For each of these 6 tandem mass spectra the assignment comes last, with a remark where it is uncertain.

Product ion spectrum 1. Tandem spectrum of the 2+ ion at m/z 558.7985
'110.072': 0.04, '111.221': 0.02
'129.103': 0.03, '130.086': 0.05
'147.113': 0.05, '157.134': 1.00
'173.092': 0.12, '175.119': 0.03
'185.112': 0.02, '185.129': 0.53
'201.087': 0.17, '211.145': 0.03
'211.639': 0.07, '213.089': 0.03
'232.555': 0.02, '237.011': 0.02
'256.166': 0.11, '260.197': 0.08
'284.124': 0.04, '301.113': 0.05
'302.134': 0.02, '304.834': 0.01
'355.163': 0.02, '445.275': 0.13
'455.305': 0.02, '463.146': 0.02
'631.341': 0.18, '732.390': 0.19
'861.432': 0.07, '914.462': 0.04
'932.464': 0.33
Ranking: {"AIAETAN(deam)GQIK": 0.98}
Peak labels: 129.103 -> y1-H2O; 130.086 -> y1-NH3; 147.113 -> y1; 157.134 -> a2; 173.092 -> int(TA); 185.129 -> b2; 201.087 -> int(AE); 256.166 -> b3; 260.197 -> y2; 284.124 -> int(AET-H2O); 301.113 -> int(N(deam)GQ); 302.134 -> int(AET); 445.275 -> y4; 631.341 -> y6; 732.390 -> y7; 861.432 -> y8; 914.462 -> y9-H2O; 932.464 -> y9

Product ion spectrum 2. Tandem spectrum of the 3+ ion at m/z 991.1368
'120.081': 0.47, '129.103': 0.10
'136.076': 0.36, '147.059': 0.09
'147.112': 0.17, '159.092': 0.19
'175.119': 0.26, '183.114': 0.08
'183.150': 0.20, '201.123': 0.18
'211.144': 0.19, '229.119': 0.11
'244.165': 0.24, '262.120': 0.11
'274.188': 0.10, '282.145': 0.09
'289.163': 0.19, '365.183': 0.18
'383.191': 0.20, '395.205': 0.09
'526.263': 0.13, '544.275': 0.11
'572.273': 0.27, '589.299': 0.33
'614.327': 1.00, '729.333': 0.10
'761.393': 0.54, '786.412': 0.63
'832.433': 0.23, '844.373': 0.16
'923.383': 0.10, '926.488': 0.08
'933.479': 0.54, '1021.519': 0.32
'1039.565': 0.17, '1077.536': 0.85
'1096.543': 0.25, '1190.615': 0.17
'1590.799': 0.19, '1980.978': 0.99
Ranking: {"N(deam)LFNVPETSSNLDINSEYTAFPVENR": 0.85}
Peak labels: 120.081 -> imm(F); 136.076 -> imm(Y); 175.119 -> y1; 201.123 -> a2; 229.119 -> b2; 262.120 -> int(FN); 289.163 -> y2; 572.273 -> b5-NH3; 589.299 -> b5; 614.327 -> y5; 761.393 -> y6; 832.433 -> y7; 933.479 -> y8; 1096.543 -> y9

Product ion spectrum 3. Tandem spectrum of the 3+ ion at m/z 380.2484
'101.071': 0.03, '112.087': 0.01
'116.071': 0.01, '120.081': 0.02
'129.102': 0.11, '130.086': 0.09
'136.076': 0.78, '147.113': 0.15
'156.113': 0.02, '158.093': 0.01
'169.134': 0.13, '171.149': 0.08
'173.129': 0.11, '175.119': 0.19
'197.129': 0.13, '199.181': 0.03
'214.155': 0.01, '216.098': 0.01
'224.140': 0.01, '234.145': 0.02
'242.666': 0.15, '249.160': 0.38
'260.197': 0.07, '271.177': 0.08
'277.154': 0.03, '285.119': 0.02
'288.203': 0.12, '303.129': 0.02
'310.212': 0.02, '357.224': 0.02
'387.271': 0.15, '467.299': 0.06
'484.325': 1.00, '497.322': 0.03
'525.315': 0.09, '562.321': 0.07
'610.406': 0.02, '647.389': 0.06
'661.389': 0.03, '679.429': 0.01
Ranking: {"TVRPALQIIK": 0.85}
Peak labels: 101.071 -> imm(Q); 112.087 -> imm(R-NH3); 129.102 -> y1-H2O; 130.086 -> y1-NH3; 147.113 -> y1; 173.129 -> a2; 260.197 -> y2; 357.224 -> b3; 497.322 -> a5; 525.315 -> b5

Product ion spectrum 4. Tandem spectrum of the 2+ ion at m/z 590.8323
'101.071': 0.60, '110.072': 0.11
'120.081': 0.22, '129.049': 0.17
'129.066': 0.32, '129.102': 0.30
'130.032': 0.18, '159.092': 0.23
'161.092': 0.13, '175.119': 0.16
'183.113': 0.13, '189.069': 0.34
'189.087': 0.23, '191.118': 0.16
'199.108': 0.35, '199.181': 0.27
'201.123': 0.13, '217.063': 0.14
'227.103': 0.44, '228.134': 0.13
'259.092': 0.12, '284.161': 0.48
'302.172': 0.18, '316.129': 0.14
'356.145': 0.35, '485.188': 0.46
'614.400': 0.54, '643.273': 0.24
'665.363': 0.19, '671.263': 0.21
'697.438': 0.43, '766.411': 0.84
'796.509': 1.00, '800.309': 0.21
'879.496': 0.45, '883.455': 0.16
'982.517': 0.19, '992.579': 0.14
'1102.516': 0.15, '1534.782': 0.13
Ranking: {"TSLITAE(me)IYR": 0.85}
Peak labels: 161.092 -> a2; 175.119 -> y1; 189.087 -> b2; 284.161 -> b3-H2O; 302.172 -> b3; 665.363 -> y5; 766.411 -> y6; 879.496 -> y7; 992.579 -> y8

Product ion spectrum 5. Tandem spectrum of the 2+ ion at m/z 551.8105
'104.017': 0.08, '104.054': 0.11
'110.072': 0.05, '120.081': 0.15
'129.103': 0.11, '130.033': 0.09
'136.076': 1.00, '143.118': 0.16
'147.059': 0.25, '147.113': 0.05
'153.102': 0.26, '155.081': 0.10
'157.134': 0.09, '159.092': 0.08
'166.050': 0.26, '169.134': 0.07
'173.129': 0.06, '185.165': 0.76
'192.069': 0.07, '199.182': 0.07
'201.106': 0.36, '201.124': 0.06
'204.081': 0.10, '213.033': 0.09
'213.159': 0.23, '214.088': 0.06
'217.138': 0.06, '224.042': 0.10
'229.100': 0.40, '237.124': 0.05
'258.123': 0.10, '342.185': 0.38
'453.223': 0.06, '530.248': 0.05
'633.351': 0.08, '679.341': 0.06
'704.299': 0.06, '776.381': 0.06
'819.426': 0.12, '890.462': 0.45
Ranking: {"VIAWLE(me)ETK": 0.45, "VIAWLEE(me)TK": 0.45}
The doubt is over which residue is modified.
Peak labels, assuming the first: 129.103 -> y1-H2O; 147.113 -> y1; 159.092 -> imm(W); 185.165 -> a2; 213.159 -> b2; 633.351 -> y5; 819.426 -> y6; 890.462 -> y7

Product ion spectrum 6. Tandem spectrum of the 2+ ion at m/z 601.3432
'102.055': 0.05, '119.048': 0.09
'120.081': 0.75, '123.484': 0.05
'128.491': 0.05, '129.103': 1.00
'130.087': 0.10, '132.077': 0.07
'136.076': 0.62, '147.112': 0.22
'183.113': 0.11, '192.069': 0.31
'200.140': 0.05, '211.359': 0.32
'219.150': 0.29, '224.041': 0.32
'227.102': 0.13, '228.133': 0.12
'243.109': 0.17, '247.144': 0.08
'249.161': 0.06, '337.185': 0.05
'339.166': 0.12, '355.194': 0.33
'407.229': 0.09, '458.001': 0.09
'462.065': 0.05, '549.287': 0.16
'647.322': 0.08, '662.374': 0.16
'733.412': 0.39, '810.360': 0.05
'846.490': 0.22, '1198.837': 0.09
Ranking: {"INQLALSE(me)TAK": 0.85}
Peak labels: 129.103 -> y1-H2O; 130.087 -> y1-NH3; 147.112 -> y1; 200.140 -> a2; 228.133 -> b2; 339.166 -> b3-NH3; 549.287 -> y5; 662.374 -> y6; 733.412 -> y7; 846.490 -> y8

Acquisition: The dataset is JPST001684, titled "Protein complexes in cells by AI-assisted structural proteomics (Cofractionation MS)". The sample originates from Bacillus subtilis subsp. subtilis str. 168. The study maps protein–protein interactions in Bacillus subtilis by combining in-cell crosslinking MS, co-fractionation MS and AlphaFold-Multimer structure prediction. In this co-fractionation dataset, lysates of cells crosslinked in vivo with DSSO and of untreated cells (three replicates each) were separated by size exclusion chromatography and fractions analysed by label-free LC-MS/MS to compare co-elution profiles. Digestion enzyme: trypsin. The peptides were measured on Q Exactive.